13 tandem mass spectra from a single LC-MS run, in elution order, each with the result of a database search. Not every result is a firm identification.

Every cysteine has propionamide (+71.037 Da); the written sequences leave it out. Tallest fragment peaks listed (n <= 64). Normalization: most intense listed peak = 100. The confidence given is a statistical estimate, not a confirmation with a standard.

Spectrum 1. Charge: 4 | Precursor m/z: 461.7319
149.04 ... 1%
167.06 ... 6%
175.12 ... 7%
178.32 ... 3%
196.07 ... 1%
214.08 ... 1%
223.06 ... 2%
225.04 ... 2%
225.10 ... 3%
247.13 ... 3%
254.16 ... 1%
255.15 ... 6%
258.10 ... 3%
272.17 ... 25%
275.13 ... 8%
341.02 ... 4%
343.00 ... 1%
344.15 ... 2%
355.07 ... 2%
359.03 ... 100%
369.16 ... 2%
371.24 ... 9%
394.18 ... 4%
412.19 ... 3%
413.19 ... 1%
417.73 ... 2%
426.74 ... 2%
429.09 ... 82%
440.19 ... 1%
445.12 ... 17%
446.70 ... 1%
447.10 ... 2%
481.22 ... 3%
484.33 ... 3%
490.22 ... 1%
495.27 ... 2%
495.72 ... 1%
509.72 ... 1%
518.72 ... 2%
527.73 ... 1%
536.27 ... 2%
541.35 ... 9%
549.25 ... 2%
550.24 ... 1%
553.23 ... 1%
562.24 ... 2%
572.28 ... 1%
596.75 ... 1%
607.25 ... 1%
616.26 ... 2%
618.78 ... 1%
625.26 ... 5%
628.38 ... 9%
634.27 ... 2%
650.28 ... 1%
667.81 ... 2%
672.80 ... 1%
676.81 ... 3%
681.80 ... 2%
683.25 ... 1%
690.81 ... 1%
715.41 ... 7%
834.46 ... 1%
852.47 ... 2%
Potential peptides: no confident match
Observed mass: 1842.898 Da

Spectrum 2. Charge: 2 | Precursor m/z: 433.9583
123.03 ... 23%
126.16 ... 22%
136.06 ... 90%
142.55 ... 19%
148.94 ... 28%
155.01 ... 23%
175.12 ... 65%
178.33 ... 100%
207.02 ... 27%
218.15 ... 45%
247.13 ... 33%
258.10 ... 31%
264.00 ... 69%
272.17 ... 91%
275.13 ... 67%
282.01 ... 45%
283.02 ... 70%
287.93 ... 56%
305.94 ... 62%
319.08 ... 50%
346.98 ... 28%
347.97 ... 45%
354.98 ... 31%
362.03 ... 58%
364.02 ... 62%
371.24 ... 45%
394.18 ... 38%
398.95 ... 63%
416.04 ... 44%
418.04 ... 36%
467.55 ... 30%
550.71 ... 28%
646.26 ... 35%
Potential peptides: unidentified
Observed mass: 865.902 Da

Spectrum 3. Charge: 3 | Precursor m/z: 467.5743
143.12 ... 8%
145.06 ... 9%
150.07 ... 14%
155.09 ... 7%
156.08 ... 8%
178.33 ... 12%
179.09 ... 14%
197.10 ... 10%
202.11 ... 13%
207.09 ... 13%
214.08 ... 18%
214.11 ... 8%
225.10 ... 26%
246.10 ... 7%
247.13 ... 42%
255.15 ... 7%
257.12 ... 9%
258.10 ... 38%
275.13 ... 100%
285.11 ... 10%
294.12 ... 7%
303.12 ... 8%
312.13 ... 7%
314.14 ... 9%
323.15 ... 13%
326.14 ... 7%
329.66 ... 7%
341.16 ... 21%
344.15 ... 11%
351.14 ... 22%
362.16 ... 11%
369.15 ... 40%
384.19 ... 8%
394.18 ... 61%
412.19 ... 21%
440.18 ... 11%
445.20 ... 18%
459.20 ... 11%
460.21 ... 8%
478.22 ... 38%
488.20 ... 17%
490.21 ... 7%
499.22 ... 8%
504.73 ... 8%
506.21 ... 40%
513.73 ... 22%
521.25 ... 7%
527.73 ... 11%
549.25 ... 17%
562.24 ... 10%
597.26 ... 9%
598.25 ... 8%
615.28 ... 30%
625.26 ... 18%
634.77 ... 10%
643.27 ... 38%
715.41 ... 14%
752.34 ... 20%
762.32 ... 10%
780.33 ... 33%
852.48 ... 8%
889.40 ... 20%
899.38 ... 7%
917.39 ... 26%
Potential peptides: not identified
Observed mass: 1399.701 Da

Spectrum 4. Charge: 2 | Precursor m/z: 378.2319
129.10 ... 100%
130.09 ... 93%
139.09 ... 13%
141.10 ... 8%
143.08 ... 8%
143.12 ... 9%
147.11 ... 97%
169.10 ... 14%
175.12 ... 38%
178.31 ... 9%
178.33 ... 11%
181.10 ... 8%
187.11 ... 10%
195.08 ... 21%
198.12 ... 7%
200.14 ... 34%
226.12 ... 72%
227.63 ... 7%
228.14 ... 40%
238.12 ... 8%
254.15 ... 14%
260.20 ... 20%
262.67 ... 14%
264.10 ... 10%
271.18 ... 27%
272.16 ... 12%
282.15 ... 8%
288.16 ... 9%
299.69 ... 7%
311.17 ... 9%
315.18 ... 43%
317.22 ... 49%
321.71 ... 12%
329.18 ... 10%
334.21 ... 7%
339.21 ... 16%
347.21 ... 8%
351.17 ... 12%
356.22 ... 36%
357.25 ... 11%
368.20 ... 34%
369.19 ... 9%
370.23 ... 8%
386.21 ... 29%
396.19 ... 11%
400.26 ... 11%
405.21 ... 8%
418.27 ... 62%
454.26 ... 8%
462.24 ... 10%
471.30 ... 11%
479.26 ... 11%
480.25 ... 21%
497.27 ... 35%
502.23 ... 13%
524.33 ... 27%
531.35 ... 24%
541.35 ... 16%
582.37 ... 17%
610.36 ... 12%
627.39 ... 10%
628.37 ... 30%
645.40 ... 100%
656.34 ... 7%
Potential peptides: no confident match
Observed mass: 754.449 Da

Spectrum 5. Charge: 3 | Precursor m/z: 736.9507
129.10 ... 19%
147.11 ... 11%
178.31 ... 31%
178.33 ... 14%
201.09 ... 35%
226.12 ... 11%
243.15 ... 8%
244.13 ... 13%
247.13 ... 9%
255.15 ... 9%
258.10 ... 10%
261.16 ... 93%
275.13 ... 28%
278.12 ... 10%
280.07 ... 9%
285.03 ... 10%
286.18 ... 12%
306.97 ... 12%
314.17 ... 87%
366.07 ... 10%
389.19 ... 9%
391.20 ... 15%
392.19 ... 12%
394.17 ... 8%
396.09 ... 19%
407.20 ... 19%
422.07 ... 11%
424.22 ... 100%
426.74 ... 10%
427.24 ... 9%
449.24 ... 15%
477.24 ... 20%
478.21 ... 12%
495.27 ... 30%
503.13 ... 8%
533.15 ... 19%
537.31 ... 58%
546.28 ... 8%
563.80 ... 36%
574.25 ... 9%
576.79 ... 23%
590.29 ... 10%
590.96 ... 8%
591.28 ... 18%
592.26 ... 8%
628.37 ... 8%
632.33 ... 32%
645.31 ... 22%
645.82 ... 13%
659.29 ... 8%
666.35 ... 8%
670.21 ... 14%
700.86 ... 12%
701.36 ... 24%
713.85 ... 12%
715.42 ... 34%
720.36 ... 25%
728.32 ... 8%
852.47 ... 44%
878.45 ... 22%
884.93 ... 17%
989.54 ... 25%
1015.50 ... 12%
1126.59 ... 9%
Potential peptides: not identified
Observed mass: 2207.830 Da

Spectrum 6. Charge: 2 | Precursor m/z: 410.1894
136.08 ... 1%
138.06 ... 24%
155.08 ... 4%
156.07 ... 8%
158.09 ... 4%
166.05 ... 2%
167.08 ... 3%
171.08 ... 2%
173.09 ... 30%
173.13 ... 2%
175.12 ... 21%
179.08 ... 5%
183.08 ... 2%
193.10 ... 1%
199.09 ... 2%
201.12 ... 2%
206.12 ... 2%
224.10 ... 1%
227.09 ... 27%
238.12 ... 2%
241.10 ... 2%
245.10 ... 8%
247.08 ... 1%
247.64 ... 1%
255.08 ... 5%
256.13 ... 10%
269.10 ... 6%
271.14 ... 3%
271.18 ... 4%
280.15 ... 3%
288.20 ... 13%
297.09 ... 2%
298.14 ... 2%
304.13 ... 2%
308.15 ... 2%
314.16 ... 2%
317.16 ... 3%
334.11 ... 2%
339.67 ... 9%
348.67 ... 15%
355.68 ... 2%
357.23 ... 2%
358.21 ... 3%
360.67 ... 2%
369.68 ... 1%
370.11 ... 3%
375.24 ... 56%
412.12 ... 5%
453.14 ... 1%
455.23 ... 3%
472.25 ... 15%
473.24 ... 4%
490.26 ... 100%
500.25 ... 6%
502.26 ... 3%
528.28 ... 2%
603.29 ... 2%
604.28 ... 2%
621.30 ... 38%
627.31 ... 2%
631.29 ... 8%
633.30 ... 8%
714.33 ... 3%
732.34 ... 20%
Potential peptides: no confident match
Observed mass: 818.364 Da

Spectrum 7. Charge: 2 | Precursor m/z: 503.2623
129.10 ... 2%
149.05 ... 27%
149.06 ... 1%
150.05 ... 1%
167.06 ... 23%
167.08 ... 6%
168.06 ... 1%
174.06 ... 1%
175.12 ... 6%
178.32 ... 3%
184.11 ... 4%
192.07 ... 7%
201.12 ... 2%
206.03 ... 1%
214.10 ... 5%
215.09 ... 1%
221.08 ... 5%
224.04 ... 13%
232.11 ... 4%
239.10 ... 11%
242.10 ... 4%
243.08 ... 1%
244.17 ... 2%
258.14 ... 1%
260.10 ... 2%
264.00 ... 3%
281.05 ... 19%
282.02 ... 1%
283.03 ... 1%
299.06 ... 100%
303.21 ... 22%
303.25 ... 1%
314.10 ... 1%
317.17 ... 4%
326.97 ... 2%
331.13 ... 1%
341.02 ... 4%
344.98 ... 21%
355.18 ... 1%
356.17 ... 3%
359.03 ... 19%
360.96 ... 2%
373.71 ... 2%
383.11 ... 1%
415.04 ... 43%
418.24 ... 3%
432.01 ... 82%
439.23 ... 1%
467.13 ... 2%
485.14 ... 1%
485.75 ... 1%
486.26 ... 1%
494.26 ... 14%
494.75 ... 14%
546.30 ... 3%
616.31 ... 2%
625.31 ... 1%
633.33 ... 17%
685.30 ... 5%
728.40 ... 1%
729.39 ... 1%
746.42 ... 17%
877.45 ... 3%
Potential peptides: unknown
Observed mass: 1004.510 Da

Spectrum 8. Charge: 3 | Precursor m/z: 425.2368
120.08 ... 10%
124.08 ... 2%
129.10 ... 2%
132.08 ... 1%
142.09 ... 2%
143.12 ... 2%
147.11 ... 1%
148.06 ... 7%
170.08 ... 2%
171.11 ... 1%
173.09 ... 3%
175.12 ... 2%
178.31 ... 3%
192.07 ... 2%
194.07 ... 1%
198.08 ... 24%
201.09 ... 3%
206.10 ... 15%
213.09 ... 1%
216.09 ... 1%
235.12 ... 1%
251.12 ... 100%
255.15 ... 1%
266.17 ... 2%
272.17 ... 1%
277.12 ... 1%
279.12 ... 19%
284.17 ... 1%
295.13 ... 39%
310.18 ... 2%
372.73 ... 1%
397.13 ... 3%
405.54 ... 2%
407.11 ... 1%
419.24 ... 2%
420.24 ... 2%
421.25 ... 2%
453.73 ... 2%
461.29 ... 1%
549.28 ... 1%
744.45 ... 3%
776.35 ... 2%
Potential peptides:
1. VAEETPHLIHK 40%
Observed mass: 1272.689 Da
Annotated peaks:
y_1+: 147.11
y_2+: 284.17
y_6+: 744.45
y_6++: 372.73
b_2+: 171.11
y_1-H2O+: 129.10
a_2+: 143.12

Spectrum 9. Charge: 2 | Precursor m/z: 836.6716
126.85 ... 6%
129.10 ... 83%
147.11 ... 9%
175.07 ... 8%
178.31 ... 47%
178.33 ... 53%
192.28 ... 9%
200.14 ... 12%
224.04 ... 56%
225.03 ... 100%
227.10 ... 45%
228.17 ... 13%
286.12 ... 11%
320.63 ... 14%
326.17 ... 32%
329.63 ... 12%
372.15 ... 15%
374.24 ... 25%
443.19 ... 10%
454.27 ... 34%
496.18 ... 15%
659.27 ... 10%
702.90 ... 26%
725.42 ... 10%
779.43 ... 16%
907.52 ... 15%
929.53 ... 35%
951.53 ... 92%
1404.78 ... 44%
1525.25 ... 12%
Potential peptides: none found
Observed mass: 1671.329 Da

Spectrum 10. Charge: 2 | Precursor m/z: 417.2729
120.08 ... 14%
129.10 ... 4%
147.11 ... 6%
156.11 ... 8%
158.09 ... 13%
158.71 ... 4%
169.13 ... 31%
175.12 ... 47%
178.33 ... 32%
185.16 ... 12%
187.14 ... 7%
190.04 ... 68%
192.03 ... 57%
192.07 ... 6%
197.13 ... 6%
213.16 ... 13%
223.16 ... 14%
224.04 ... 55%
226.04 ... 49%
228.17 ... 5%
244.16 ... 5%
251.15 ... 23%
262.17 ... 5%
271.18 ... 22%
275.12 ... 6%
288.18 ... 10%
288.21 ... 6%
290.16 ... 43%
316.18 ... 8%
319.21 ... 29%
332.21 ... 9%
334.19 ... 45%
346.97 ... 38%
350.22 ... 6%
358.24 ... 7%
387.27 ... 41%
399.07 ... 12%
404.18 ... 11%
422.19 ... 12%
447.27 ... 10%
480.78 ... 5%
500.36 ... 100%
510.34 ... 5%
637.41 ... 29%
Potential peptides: no reliable match
Observed mass: 832.531 Da

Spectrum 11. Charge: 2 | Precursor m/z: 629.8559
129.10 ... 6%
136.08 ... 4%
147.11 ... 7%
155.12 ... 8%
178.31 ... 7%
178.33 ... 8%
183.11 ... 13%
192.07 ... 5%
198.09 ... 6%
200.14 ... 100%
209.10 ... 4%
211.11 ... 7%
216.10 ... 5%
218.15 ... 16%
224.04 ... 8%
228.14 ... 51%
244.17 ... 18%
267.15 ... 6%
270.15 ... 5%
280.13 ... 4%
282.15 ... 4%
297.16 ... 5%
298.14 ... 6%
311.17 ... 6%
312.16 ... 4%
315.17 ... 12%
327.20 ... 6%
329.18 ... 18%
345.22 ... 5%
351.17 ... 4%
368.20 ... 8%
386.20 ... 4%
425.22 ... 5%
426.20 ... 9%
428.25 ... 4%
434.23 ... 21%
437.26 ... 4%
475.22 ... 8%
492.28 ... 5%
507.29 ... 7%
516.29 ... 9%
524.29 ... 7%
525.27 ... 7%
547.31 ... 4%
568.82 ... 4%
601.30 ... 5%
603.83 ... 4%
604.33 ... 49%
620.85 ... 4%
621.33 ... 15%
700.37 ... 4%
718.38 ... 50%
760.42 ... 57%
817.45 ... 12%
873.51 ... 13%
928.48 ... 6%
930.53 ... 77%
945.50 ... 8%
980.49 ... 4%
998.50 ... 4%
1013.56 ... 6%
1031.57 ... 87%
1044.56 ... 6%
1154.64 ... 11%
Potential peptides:
1. QISGLSNEVIAK 80%
2. QSIGLSNEVIAK 15%
The peaks leave doubt about the order of one residue pair.
Observed mass: 1257.697 Da
Annotated peaks for the leading candidate:
y_1+: 147.11
y_2+: 218.15
y_7+: 760.42
y_8+: 873.51
y_8++: 437.26
y_9+: 930.53
b_3+: 329.18
b_4+: 386.20
b_7+: 700.37
b_9+: 928.48
y_1-H2O+: 129.10
y_2-H2O+: 200.14
y_8-H2O++: 428.25
b_3-H2O+: 311.17
b_3-NH3+: 312.16
b_4-H2O+: 368.20
parent-H2O++: 620.85
internal LSN-H2O: 297.16
internal LSN: 315.17

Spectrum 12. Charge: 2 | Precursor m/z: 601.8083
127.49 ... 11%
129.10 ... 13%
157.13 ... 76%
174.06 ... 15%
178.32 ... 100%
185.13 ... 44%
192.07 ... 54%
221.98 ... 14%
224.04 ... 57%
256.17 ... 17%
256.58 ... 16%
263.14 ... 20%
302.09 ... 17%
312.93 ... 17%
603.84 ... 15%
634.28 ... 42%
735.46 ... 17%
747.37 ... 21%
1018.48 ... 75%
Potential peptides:
1. AIAEALGWEDK 90%
Observed mass: 1201.602 Da
Annotated peaks:
y_5+: 634.28
y_6+: 747.37
y_9+: 1018.48
b_2+: 185.13
b_3+: 256.17
y_1-H2O+: 129.10
a_2+: 157.13

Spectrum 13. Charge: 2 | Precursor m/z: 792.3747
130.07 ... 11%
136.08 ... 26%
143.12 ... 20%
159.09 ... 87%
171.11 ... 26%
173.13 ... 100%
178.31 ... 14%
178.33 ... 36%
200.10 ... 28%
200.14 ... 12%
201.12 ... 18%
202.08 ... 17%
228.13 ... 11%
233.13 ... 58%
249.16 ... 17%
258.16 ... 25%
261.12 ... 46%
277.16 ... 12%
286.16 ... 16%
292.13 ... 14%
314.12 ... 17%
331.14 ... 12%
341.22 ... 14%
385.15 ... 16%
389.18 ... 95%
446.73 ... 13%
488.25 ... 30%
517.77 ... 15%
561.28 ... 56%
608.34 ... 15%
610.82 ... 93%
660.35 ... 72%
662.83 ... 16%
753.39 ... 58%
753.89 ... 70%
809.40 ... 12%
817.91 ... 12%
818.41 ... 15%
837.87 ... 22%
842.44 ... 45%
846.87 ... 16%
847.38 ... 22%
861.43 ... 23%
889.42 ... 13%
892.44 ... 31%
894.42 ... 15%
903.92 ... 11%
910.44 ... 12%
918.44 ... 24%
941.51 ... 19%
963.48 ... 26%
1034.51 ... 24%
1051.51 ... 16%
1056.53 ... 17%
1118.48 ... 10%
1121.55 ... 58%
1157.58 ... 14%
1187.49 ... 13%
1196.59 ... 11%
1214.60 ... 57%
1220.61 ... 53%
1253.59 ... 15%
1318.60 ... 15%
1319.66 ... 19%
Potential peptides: no confident match
Observed mass: 1582.735 Da
Part of the spectrum fits: GLAQGTDVSFGSFGLK (2+, m/z 792.41): b_2+ 171.11, y_6+ 608.34, y_8+ 842.44, y_9+ 941.51, y_11+ 1157.58, y_12+ 1214.60

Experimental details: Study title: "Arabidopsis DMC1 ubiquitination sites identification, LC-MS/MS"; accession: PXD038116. Sample conditions: organism: Arabidopsis thaliana; material: recombinant DMC1 protein purified from Escherichia coli; treatment: in vitro ubiquitination assay. The peptides result from digestion with trypsin. Acquisition instrument: Orbitrap Fusion Lumos.